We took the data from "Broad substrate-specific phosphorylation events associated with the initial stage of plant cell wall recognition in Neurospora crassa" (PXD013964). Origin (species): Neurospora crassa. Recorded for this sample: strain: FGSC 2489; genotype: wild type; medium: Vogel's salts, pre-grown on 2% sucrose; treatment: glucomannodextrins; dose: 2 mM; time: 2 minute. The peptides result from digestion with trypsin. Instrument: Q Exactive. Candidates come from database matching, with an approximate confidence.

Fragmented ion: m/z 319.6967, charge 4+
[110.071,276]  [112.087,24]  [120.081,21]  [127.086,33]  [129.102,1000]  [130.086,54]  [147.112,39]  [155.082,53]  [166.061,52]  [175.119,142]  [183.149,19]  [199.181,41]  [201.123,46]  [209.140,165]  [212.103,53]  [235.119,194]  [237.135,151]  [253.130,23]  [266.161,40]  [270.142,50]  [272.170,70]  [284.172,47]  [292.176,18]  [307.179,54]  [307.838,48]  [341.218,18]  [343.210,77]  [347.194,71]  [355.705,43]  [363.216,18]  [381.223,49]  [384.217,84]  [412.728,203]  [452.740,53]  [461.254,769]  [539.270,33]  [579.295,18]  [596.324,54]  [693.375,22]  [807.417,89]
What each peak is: y_1 (175.12) | y_3 (343.21) | y_6^2+ (307.18) | y_7^2+ (355.71) | y_8^2+ (384.22) | y_9^2+ (412.73) | y_10^2+ (461.25) | y_10^3+ (307.84) | y_6-17 (596.32) | y_7-17 (693.38) | y_7-17^2+ (347.19) | y_9-17 (807.42) | y_10-17^2+ (452.74) | a_2 (199.18) | internal PG-28 (127.09) | internal PG (155.08) | internal PGG (212.10) | immonium R-17 (112.09)
Top hit: LIKPGGPGGRPAR
How sure: very high, 99%
Modifications: none
Chemical formula: C56H98N20O14
Share of listed intensity explained: 44%
Bond coverage: 7 of 12
Protein's organism: Neurospora crassa
Observed mass: 1274.758 Da